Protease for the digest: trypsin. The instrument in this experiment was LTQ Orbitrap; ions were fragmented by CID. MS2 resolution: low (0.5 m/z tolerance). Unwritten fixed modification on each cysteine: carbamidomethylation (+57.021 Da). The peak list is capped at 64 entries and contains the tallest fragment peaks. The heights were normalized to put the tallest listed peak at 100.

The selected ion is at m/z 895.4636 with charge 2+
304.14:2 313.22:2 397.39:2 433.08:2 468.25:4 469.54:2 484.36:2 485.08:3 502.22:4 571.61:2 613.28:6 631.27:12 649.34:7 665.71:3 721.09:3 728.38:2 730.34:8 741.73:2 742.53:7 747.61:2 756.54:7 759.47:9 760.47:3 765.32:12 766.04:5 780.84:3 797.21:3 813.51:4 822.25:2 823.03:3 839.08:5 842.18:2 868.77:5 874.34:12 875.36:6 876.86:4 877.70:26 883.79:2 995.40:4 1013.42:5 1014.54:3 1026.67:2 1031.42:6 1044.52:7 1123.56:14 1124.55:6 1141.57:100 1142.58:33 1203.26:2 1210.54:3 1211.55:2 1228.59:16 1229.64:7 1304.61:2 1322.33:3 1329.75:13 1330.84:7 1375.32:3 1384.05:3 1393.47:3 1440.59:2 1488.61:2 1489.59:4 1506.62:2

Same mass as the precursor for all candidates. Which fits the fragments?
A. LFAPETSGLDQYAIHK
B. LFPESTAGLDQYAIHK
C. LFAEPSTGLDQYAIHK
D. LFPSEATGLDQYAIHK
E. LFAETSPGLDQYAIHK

Candidate E: LFAETSPGLDQYAIHK. b and y ion matches: 14 for A, 13 for B, 16 for C, 13 for D and 20 for E.

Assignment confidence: 99%
Fragment assignments:
- a3, 304.14
- y3, 397.39
- a4, 433.08
- y4, 468.25
- y5-H2O, 613.28
- y5 or b6-H2O, 631.27
- b6, 649.34
- b7-H2O, 728.38
- y6, 759.47
- y6 iso1, 760.47
- y14^2, 765.32
- y15^2, 839.08
- y7, 874.34
- y7 iso1, 875.36
- b10-H2O, 1013.42
- b10-H2O iso1, 1014.54
- b10, 1031.42
- y9, 1044.52
- y10-H2O, 1123.56
- y10, 1141.57
- y10 iso1, 1142.58
- y11-H2O, 1210.54
- y11, 1228.59
- y11 iso1, 1229.64
- b12-H2O, 1304.61
- y12, 1329.75
- y12 iso1, 1330.84
- b13, 1393.47
- y13-H2O, 1440.59
- b14-H2O, 1488.61
- b14-NH3, 1489.59
- b14, 1506.62